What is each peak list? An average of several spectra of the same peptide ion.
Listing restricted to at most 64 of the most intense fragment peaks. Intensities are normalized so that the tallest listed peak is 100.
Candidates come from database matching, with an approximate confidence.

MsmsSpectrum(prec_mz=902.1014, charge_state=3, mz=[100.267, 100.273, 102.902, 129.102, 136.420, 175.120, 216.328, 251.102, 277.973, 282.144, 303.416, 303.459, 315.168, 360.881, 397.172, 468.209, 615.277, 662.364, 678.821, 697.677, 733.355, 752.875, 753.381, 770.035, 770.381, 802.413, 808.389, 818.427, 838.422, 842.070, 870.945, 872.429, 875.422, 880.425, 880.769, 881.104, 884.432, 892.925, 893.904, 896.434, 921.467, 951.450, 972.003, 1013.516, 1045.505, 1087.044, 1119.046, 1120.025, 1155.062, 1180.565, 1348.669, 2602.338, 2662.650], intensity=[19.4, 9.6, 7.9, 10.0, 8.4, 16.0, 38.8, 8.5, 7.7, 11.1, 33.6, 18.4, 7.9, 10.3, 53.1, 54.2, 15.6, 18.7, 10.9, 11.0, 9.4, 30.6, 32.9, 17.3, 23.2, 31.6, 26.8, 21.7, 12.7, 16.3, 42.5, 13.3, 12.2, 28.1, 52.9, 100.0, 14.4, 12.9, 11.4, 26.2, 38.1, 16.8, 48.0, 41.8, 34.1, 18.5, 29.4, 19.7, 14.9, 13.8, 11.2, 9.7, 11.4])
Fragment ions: [(175.120, "y1"), (733.355, "y6"), (880.425, "y7"), (951.450, "y8"), (1348.669, "y12"), (752.875, "y13^2"), (802.413, "y14^2"), (870.945, "y15^2"), (921.467, "y16^2"), (972.003, "y17^2"), (1045.505, "y18^2"), (1119.046, "y19^2"), (808.389, "y21^3"), (282.144, "b3"), (397.172, "b4"), (468.209, "b5"), (615.277, "b6"), (678.821, "b12^2"), (1013.516, "y18-64^2"), (1087.044, "y19-64^2"), (880.769, "precursor-64^3"), (896.434, "precursor-17^3"), (753.381, "y13^2 iso1"), (881.104, "precursor-64^3 iso1")]
Call: Q(-17.03)AVDAFM(+15.99)TTHVRPNSVAFSSQQQR
Confidence: firm
Molecular formula: C115H178N36O38S
Share of listed intensity explained: 64%
Bond coverage: 14 of 23

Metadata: The sample was obtained from Escherichia coli. Peptide fragmentation: HCD.